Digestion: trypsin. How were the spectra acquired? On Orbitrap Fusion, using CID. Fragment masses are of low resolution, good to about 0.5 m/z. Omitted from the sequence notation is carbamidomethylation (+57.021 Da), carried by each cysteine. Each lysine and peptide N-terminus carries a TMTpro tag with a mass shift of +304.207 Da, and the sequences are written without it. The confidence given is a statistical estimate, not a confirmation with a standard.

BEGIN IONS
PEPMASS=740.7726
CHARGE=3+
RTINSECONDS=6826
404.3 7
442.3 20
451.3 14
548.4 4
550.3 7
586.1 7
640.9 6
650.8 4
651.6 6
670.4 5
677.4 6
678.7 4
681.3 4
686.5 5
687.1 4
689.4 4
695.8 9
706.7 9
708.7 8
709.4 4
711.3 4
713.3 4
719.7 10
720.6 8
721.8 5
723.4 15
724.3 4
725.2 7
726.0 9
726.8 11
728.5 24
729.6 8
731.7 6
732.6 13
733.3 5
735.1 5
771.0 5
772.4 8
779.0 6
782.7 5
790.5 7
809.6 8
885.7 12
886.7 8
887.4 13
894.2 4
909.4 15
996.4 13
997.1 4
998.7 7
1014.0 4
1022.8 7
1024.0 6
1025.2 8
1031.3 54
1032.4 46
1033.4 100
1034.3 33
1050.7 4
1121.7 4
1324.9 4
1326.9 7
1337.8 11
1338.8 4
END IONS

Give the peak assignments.
y1	451.3
y2^2	442.3
y3	998.7
y5^2	586.1
y7^2	706.7
y8^2	771.0
y10^2	909.4
b1	404.3
b4	809.6
b6	1050.7
b7	1121.7
b9	1337.8
b10^2	885.7
b9 M+1	1338.8

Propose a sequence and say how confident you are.
VFEELQATDKK
Match probability: 99%

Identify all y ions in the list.
y1, y2, y3, y5, y7, y8 and y10.

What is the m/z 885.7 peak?
Ion: b10^2. m/z: 885.7. Corresponds to the first 10 residues (VFEELQATDK), charge 2+.